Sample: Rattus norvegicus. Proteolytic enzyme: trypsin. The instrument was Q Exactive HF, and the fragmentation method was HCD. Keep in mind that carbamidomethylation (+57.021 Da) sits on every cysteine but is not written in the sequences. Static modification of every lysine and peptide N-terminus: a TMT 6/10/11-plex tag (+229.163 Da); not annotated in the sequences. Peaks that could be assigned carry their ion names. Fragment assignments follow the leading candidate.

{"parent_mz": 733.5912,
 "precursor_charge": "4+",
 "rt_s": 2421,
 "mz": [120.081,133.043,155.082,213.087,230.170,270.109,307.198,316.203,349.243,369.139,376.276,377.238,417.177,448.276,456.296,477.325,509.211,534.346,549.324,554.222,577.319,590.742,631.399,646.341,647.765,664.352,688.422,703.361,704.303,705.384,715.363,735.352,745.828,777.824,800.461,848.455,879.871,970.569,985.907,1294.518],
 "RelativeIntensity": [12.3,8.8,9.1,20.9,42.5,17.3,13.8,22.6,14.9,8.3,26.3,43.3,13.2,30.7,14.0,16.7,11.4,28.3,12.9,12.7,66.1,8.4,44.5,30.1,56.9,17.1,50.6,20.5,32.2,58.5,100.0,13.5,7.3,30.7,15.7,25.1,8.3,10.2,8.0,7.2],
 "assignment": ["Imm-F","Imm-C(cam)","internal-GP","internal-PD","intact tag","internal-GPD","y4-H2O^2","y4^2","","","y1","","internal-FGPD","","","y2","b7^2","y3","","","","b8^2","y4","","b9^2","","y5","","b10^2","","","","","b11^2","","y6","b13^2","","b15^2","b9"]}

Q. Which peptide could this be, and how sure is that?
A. DM(ox)HGDSEYNIM(ox)FGPDICGPGTK - almost certain